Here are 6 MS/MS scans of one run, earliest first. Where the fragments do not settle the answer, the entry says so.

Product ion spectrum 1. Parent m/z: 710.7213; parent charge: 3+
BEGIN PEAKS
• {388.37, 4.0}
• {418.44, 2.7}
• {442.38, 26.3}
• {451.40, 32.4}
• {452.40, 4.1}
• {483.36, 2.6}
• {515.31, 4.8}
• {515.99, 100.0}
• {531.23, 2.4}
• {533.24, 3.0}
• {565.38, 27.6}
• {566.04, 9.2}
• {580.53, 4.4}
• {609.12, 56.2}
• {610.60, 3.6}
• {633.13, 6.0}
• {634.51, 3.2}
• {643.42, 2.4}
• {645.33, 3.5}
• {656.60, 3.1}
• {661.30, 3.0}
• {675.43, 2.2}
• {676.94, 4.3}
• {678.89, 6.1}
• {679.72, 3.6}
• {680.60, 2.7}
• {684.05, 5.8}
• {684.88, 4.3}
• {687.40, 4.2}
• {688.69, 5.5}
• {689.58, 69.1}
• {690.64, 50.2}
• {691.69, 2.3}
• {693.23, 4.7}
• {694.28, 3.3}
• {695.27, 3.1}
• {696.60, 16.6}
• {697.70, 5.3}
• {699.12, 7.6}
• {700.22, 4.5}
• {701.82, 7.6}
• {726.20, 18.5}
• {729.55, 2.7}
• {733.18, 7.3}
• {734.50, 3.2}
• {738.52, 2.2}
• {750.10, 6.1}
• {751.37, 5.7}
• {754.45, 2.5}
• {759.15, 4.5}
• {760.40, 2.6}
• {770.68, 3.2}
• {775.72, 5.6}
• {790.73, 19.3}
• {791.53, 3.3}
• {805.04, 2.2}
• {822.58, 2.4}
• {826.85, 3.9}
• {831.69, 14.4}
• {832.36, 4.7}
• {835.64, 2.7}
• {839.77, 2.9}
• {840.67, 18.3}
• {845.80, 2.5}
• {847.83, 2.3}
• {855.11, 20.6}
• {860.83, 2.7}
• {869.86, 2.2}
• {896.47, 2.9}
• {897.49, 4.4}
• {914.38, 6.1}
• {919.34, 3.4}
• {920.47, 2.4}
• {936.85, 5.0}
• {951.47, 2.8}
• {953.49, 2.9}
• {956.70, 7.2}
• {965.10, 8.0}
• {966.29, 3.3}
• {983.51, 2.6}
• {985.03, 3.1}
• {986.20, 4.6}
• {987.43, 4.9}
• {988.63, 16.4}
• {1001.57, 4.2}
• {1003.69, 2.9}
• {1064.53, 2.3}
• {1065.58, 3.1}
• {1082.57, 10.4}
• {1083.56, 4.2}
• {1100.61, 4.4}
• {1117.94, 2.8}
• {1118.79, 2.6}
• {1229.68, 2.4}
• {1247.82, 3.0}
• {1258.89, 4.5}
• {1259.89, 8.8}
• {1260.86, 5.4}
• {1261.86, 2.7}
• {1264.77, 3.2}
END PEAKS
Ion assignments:
- y1 +K[+304.2071], 451.40
- y2²⁺ +K[+304.2071], 442.38
- y3²⁺ +F, 515.99
- y4²⁺ +V, 565.38
- y5²⁺ +S, 609.12
- y7²⁺ +AY, 726.20
- y8²⁺ +E, 790.73
- y9²⁺ +E, 855.11
- y11²⁺ +GY, 965.10
- b7, 751.37
- b8 +Y, 914.38
- b12²⁺, 840.67
- b10-H2O, 1082.57
- b12-H2O²⁺, 831.69
- y1 iso1, 452.40
- b10-H2O iso1, 1083.56
Candidate sequences:
* SNGYEEAYSVFK[+304.2071]K[+304.2071], near certain, 99%
Chemical formula: C85[13C]14H150N18[15N]4O29
Precursor error: +6.1 ppm
Protein: Platelet-activating factor acetylhydrolase IB subunit beta (PAFAH1B1, P43034)
Neutral mass: 2129.142 Da

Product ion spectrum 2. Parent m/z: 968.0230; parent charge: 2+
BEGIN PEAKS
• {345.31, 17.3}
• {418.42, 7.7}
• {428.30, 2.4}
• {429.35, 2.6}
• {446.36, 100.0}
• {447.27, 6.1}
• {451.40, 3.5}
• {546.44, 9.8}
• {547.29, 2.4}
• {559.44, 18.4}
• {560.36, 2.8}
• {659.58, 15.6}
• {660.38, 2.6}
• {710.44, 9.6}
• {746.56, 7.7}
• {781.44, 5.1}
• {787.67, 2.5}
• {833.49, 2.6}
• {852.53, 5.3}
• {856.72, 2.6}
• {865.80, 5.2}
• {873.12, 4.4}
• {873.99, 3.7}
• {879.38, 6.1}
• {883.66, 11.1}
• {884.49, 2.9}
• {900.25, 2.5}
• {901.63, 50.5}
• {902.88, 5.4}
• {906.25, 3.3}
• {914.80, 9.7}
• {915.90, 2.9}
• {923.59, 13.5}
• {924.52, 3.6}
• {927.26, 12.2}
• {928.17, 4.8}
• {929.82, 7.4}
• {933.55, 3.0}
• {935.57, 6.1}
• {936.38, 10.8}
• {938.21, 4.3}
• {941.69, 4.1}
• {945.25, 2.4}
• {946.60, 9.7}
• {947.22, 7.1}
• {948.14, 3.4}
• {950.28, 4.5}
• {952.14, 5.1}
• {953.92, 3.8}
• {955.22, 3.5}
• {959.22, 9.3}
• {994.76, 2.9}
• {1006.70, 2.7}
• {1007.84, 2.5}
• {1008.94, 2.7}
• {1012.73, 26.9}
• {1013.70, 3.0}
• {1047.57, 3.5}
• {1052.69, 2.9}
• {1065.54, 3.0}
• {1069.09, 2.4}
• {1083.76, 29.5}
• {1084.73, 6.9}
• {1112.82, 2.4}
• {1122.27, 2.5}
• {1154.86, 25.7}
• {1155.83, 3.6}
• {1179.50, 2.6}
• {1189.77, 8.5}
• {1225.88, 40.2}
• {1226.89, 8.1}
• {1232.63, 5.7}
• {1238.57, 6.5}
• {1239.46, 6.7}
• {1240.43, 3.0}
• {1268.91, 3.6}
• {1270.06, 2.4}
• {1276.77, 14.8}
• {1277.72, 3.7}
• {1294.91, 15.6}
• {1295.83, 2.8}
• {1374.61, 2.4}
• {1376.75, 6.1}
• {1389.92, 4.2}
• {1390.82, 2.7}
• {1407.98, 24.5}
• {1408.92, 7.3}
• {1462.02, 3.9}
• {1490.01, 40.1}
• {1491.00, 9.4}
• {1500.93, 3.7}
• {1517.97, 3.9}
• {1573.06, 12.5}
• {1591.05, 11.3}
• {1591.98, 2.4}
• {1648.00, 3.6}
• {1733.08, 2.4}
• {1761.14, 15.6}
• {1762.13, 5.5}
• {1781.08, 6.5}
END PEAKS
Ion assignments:
- y3 +GLR, 345.31
- y4 +T, 446.36
- y5 +I, 559.44
- y6 +C[+47.9847], 710.44
- y7 +A, 781.44
- y8 +A, 852.53
- y9 +A, 923.59
- y10 +E, 1052.69
- y11 +H, 1189.77
- y12 +S, 1276.77
- y13 +I, 1389.92
- y14 +Q, 1517.97
- b1 +[+304.2071]-L, 418.42
- b2 +Q, 546.44
- b3 +I, 659.58
- b4 +S, 746.56
- b5 +H, 883.66
- b6 +E, 1012.73
- b7 +A, 1083.76
- b8 +A, 1154.86
- b9 +A, 1225.88
- b10 +C[+47.9847], 1376.75
- b11 +I, 1490.01
- b12 +T, 1591.05
- b13 +G, 1648.00
- b14 +L, 1761.14
- y4-H2O, 428.30
- y4-NH3, 429.35
- y14-NH3, 1500.93
- b5-H2O, 865.80
- b6-H2O, 994.76
- b12-H2O, 1573.06
- a14, 1733.08
- p-H2O²⁺, 959.22
- y4 iso1, 447.27
- b2 iso1, 547.29
- y5 iso1, 560.36
- b3 iso1, 660.38
- b5 iso1, 884.49
- y9 iso1, 924.52
- b6 iso1, 1013.70
- b7 iso1, 1084.73
- b8 iso1, 1155.83
- b9 iso1, 1226.89
- y12 iso1, 1277.72
- y13 iso1, 1390.82
- b11 iso1, 1491.00
- b12 iso1, 1591.98
- b14 iso1, 1762.13
Candidate sequences:
* [+304.2071]-LQISHEAAAC[+47.9847]ITGLR, very likely, 90%
Chemical formula: C75[13C]7H140N22[15N]2O27S
Precursor error: +5.1 ppm
Protein: ATP-dependent RNA helicase A (DHX9, Q08211)
Neutral mass: 1934.031 Da

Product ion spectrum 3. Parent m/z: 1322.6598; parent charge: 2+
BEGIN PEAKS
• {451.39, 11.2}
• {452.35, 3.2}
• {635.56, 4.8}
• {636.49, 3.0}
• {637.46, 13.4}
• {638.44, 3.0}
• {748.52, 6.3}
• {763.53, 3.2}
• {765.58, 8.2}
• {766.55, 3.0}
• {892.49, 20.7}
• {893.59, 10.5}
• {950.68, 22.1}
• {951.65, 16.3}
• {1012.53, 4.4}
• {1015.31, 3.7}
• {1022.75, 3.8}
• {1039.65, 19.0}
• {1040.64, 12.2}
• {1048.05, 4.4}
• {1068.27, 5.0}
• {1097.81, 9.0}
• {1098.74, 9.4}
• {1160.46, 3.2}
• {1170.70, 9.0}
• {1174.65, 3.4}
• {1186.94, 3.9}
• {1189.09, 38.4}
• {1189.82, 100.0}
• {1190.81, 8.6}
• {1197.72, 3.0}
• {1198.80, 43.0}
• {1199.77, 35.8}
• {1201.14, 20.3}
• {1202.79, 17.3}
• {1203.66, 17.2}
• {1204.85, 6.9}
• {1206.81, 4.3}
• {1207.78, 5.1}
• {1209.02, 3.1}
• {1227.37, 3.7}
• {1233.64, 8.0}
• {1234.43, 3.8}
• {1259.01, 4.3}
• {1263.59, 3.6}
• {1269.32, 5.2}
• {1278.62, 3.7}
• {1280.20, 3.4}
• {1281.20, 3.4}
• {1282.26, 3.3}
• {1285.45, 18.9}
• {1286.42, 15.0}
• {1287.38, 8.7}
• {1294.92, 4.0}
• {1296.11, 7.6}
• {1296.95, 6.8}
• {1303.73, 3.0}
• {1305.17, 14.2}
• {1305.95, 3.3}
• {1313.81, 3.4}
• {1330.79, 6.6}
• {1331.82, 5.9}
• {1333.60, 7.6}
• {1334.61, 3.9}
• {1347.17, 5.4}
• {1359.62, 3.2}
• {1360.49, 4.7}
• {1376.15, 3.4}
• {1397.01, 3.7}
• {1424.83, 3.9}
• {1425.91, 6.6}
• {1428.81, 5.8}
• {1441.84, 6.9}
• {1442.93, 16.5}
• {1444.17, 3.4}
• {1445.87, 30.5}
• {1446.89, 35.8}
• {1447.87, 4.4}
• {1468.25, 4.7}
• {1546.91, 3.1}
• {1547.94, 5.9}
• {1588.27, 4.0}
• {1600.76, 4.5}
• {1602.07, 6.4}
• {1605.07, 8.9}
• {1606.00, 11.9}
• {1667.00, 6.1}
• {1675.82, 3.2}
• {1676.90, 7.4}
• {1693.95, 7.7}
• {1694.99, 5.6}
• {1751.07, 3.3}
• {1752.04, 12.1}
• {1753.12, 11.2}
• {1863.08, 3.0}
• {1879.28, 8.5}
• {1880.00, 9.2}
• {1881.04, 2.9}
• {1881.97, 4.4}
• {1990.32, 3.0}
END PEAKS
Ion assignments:
- y1 +K[+304.2071], 451.39
- y2 +W, 637.46
- y3 +Q, 765.58
- y5 +GQ, 950.68
- y6 +F, 1097.81
- y7 +T, 1198.80
- y9 +QD, 1441.84
- y10 +Y, 1605.07
- y11 +F, 1752.04
- b3 +[+304.2071]-SEN, 635.56
- b4 +Q, 763.53
- b5 +E, 892.49
- b6 +F, 1039.65
- b7 +Y, 1202.79
- b8 +Q, 1330.79
- b9 +D, 1445.87
- b10 +T, 1546.91
- b11 +F, 1693.95
- b12 +G, 1751.07
- y3-NH3, 748.52
- y9-NH3, 1424.83
- y12-H2O, 1863.08
- b6-NH3, 1022.75
- b9-NH3, 1428.81
- b11-H2O, 1675.82
- b11-NH3, 1676.90
- a7, 1174.65
- y1 iso1, 452.35
- y2 iso1, 638.44
- y3 iso1, 766.55
- y5 iso1, 951.65
- b6 iso1, 1040.64
- y7 iso1, 1199.77
- b8 iso1, 1331.82
- b11 iso1, 1694.99
- y11 iso1, 1753.12
Candidate sequences:
* [+304.2071]-SENQEFYQDTFGQQWK[+304.2071] isolated at M+1, near certain, 99%
Chemical formula: C107[13C]14H173N25[15N]4O37
Protein: Heterogeneous nuclear ribonucleoprotein Q (SYNCRIP, O60506)
Neutral mass: 2643.305 Da (M+1 peak)

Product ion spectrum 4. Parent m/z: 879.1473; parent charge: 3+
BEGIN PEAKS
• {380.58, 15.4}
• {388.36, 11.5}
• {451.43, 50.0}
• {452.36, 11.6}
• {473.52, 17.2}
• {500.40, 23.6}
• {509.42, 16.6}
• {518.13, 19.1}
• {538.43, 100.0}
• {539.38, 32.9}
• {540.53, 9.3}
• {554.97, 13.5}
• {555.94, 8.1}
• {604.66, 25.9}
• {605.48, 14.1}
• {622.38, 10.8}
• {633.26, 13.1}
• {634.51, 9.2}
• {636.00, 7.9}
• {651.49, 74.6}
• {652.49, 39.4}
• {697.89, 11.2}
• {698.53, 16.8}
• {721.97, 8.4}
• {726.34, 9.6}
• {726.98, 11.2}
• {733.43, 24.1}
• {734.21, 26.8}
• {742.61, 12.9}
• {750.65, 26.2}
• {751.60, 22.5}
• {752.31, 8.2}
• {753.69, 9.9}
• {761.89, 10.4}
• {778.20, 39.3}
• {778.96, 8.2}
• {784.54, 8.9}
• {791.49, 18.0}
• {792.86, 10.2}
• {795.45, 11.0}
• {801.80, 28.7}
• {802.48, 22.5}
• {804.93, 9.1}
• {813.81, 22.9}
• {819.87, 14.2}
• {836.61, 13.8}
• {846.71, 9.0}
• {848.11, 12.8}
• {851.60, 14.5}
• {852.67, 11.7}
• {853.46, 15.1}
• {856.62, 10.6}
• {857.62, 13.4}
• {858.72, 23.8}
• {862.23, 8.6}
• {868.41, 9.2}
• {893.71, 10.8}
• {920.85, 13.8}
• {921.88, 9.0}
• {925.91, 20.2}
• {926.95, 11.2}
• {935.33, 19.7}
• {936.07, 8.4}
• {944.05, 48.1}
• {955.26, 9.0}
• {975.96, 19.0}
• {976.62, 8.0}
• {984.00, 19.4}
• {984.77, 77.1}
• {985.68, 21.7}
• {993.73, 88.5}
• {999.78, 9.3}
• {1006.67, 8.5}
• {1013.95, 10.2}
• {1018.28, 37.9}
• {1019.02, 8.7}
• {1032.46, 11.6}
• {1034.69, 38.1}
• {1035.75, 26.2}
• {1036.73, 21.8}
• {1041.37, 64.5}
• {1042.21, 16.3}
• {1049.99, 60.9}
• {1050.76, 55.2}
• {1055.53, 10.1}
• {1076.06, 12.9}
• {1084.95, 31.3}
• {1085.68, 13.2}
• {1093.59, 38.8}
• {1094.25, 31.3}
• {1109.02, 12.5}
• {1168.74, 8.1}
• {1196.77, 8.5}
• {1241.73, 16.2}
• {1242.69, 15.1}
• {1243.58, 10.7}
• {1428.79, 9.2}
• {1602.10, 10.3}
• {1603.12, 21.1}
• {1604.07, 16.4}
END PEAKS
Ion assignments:
- y1 +K[+304.2071], 451.43
- y2 +S, 538.43
- y3 +L, 651.49
- y4 +V, 750.65
- y5 +T, 851.60
- y11²⁺, 801.80
- b7, 1034.69
- b7²⁺, 518.13
- b11²⁺, 761.89
- b16²⁺, 1049.99
- a7, 1006.67
- y1 iso1, 452.36
- y2 iso1, 539.38
- y3 iso1, 652.49
- b7 iso1, 1035.75
Candidate sequences:
* NGETSLK[+304.2071]PEDFDFTVLSK[+304.2071], likely, 70%
Neutral mass: 2634.420 Da

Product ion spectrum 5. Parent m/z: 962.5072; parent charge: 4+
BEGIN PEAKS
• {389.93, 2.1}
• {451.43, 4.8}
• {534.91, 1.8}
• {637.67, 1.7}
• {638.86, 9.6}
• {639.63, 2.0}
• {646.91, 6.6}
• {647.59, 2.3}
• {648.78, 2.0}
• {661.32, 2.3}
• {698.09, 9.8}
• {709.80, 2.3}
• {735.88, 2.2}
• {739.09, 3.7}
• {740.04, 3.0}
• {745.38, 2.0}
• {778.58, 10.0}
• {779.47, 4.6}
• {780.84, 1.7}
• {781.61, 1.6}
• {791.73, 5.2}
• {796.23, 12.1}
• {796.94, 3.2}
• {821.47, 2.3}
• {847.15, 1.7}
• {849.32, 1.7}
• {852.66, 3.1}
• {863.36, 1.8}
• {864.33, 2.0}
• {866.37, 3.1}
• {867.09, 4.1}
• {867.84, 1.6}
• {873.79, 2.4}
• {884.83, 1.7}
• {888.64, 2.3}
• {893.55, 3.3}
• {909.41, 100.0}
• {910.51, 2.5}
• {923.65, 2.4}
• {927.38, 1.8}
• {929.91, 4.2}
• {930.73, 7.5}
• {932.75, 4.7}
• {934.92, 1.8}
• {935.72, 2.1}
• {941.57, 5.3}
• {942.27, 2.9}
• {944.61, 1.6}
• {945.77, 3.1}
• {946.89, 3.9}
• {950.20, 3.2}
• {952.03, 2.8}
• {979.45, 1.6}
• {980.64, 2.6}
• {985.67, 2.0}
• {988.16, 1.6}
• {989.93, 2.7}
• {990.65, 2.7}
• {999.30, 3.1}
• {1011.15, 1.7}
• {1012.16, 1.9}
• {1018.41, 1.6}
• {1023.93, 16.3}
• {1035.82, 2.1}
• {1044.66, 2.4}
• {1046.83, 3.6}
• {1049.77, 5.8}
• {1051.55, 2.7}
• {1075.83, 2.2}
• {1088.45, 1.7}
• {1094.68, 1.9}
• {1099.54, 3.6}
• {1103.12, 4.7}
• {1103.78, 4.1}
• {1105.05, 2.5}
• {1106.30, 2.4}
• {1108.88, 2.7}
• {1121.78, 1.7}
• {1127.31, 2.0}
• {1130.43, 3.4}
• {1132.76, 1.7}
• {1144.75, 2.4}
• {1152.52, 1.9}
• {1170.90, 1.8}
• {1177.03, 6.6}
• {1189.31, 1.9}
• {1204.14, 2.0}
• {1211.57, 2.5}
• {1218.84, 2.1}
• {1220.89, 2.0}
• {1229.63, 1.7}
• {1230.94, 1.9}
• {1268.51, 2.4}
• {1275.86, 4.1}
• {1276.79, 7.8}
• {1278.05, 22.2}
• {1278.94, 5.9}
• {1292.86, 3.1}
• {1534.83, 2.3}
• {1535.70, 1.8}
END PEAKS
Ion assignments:
- y1 +K[+304.2071], 451.43
- y4 +PET, 778.58
- y5 +D, 893.55
- y6 +S, 980.64
- b14²⁺, 932.75
- b16³⁺ +DL, 698.09
- b17²⁺ +L, 1103.12
- b20²⁺ +FSD, 1278.05
- b25²⁺, 1534.83
- b25³⁺, 1023.93
- b6-H2O, 909.41
- y4 iso1, 779.47
- b6-H2O iso1, 910.51
Candidate sequences:
* [+304.2071]-LVHTTAIEHFQPNADLLFSDPSQSDPETK[+304.2071] isolated at M+1, very likely, 95%
Chemical formula: C159[13C]14H267N39[15N]4O55
Protein: F-BAR domain only protein 1 (FCHO1, O14526)
Neutral mass: 3846.000 Da (M+1 peak)

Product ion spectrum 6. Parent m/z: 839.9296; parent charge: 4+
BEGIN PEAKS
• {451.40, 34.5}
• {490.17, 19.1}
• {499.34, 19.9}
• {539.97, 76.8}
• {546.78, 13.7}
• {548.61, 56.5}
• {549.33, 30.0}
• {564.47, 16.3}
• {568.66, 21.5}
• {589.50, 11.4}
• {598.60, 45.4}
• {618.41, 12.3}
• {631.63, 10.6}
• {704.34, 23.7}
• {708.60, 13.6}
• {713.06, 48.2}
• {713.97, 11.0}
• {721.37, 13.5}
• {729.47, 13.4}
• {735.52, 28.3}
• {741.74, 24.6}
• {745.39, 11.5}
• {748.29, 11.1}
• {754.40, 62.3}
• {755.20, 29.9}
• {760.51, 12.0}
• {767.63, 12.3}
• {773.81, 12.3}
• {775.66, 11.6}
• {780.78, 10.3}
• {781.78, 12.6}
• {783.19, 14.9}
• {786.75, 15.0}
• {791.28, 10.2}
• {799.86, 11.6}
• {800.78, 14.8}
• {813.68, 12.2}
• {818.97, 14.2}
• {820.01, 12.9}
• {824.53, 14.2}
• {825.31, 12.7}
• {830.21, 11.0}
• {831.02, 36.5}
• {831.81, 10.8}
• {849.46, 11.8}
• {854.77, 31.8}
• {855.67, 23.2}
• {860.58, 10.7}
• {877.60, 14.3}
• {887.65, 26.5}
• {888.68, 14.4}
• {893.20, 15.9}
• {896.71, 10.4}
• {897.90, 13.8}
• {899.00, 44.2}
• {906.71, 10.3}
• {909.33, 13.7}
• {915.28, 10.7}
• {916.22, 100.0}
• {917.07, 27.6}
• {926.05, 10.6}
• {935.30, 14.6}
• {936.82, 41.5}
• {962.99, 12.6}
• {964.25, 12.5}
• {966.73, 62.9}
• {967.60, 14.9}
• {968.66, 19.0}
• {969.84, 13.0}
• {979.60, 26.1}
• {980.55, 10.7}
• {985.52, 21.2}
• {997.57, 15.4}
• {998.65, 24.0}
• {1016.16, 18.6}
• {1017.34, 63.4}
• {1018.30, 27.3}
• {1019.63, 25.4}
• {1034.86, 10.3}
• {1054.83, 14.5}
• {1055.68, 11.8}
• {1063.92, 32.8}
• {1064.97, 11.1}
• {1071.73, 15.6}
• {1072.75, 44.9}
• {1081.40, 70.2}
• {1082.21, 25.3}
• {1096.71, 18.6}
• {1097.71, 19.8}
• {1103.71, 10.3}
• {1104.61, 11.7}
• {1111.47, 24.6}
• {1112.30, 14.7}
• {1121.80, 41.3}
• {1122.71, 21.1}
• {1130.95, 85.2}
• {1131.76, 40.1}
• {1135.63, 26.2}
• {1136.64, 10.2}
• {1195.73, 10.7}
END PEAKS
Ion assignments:
- y6, 760.51
- y9 +PYD, 1135.63
- y14²⁺, 887.65
- y15²⁺ +G, 916.22
- y16²⁺ +T, 966.73
- y17²⁺ +T, 1017.34
- y18²⁺ +Q, 1081.40
- y19²⁺ +V, 1130.95
- y19³⁺, 754.40
- b3 +[+304.2071]-ILS, 618.41
- b6 +YDT, 997.57
- b7 +V, 1096.71
- b8 +V, 1195.73
- b13²⁺, 849.46
- b14²⁺ +S, 893.20
- b16²⁺ +WH, 1054.83
- y9 iso1, 1136.64
Candidate sequences:
* [+304.2071]-ILSYDTVVQTTGDSWHIPYDEDLVER isolated at M+1, near certain, 99%
Chemical formula: C144[13C]7H228N34[15N]2O50
Protein: Mitochondrial ribonuclease P catalytic subunit (PRORP, O15091)
Neutral mass: 3355.689 Da (M+1 peak)

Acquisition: Sample organism: Homo sapiens. The study maps protein targets of stereochemically defined, alkyne-tagged tryptoline acrylamide electrophiles (stereoprobes) in human cancer cells. It combines protein-directed and cysteine-directed activity-based protein profiling of compound-treated cells. Each run appears to combine several compound treatments in one multiplexed sample. enzyme=trypsin. The technique used to fragment the peptides was CID. Fragment m/z values are accurate only to about 0.5.